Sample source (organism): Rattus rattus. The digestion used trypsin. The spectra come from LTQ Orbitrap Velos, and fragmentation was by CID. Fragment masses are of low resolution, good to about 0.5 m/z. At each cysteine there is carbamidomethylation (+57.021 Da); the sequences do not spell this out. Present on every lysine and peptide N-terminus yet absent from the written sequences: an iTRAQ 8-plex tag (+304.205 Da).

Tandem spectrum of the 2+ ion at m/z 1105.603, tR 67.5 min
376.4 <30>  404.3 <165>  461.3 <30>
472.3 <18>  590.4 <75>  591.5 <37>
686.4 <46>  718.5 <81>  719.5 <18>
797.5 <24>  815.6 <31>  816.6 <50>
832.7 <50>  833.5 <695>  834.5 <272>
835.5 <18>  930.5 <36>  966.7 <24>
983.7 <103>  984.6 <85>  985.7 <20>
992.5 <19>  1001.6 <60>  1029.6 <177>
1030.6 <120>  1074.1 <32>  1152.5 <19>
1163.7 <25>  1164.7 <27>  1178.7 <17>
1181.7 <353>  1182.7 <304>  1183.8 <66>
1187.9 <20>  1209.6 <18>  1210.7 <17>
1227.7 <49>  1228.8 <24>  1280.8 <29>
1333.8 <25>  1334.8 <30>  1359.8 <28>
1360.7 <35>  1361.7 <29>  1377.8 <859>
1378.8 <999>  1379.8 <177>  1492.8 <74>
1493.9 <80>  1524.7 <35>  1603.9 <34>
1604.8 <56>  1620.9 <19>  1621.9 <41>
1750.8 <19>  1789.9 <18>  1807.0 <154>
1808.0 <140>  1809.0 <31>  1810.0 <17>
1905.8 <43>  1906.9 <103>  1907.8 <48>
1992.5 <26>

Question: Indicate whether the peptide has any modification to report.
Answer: Modifications to report: none.

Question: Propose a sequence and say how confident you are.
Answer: VGEQDPVPTPAELTSPIR
Conf.: 0.99

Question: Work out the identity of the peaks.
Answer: 472.3 [y4]; 686.4 [y6 +LT]; 983.7 [y9 +PAE]; 1181.7 [y11 +PT]; 1280.8 [y12 +V]; 1377.8 [y13 +P]; 1492.8 [y14 +D]; 1807.0 [y17 +GEQ]; 404.3 [b1 +V]; 461.3 [b2 +G]; 590.4 [b3 +E]; 718.5 [b4 +Q]; 833.5 [b5 +D]; 930.5 [b6 +P]; 1029.6 [b7 +V]; 1227.7 [b9 +PT]; 1524.7 [b12 +PAE]; 797.5 [y7-18]; 1163.7 [y11-18]; 1164.7 [y11-17]; 1359.8 [y13-18]; 1603.9 [y15-17]; 1789.9 [y17-17]; 816.6 [b5-17]; 1378.8 [b11-17]; 376.4 [a1]; 1001.6 [a7]; 719.5 [b4 13C]; 834.5 [b5 13C]; 1030.6 [b7 13C]; 1182.7 [y11 13C]; 1228.8 [b9 13C]; 1379.8 [b11-17 13C]; 1493.9 [y14 13C]

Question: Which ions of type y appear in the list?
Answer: y4, y6, y9, y11, y12, y13, y14 and y17.